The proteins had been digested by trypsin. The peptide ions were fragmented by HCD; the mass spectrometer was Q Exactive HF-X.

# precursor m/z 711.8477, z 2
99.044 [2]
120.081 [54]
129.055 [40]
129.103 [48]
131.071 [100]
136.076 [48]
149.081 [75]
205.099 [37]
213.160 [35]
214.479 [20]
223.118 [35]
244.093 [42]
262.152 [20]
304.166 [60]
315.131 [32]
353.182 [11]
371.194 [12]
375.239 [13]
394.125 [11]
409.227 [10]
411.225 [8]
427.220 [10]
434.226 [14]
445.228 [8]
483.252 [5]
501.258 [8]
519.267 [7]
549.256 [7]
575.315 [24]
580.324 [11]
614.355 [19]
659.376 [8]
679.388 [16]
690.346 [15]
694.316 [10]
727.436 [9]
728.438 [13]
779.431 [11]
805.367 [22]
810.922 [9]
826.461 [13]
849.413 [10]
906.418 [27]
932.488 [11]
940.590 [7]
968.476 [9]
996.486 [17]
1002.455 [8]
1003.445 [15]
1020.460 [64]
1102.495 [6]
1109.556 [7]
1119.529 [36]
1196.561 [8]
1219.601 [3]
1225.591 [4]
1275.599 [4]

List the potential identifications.
FGVVNTDDALESR
Conf.: 99%
Also possible: nothing close

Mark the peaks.
mz,ion
1020.46,y9+
304.17,b3+
120.08,imm F
205.10,b2+
1119.53,y10+
906.42,y8+
575.32,y5+
805.37,y7+
262.15,y2+
1003.45,y9-NH3+
690.35,y6+
1002.46,y9-H2O+
1102.50,y10-NH3+

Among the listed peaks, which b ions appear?
b2 and b3.

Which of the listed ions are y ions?
y2, y5, y6, y7, y8, y9 and y10.

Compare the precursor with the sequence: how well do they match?
The theoretical m/z is 711.8466, which gives an error of +1.5 ppm.

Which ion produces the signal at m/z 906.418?
That's y8+ at m/z 906.418, in other words the last 8 residues (TDDALESR), charge 1+.